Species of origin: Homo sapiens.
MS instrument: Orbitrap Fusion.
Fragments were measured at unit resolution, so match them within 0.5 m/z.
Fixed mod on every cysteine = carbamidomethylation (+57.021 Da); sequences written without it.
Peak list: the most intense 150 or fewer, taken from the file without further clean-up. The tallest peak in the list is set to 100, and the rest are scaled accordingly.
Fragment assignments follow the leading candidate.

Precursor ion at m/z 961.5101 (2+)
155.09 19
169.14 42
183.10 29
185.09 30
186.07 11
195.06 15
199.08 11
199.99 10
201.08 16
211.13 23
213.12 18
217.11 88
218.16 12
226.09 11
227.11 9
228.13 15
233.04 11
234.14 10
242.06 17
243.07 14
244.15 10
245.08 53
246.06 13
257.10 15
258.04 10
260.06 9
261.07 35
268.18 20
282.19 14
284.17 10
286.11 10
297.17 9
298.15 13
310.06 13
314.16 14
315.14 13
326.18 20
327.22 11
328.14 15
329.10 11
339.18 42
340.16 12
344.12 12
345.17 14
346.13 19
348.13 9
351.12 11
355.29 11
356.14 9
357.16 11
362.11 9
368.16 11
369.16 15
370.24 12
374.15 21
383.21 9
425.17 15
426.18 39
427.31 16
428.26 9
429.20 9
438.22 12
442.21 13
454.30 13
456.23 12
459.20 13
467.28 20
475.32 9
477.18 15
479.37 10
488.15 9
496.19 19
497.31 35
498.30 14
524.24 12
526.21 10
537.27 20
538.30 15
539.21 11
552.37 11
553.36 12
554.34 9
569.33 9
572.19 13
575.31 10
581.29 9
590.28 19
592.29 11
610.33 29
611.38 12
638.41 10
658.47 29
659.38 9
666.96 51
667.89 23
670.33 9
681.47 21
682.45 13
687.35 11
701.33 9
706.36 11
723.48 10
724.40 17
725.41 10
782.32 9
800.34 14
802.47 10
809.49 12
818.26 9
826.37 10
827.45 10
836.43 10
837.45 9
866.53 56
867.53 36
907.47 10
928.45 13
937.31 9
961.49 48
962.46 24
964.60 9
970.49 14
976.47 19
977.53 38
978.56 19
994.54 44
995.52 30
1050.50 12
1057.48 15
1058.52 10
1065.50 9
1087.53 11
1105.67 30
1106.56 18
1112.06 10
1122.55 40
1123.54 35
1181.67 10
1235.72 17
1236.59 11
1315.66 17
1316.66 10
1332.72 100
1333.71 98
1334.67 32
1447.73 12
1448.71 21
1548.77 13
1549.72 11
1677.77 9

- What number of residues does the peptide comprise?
  A total of 18 residues.

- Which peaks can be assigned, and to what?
  y1 +K[Label:13C(6)15N(2)] at 155.09; y2 +L at 268.18; y3 +A at 339.18; y4 +S at 426.18; y5 +A at 497.31; y6 +L at 610.33; y7 +A at 681.47; y8 +Q at 809.49; y9 +G at 866.53; y10 +Q at 994.54; y11 +Q at 1122.55; y12 +L at 1235.72; y13 +P at 1332.72; y13^2+ at 666.96; y14 +D at 1447.73; y14^2+ at 724.40; y15 +T at 1548.77; y16 +E at 1677.77; b2 +IM at 245.08; b3 +E at 374.15; b4 +T at 475.32; b5 +D at 590.28; b6 +P at 687.35; b7 +L at 800.34; b8 +Q at 928.45; y10-H2O at 976.47; y10-NH3 at 977.53; y13-NH3 at 1315.66; b5-H2O at 572.19; b7-H2O at 782.32; a2 at 217.11; a3 at 346.13; y5 isotope at 498.30; y6 isotope at 611.38; y9 isotope at 867.53; y10-NH3 isotope at 978.56; y10 isotope at 995.52; y11 isotope at 1123.54; y12 isotope at 1236.59; y13-NH3 isotope at 1316.66; y13 isotope at 1333.71; y15 isotope at 1549.72

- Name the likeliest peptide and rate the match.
  IMETDPLQQGQALASALK[Label:13C(6)15N(2)] 99%

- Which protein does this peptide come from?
  Guanine nucleotide-binding protein-like 3-like protein (GNL3L, Q9NVN8), residues 529 to 546.

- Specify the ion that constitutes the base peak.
  The identity of the m/z 1332.72 peak is y13: the last 13 residues (PLQQGQALASALK), charge 1+.

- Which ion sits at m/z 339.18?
  The peak at m/z 339.18 is y3: the last 3 residues (ALK), charge 1+.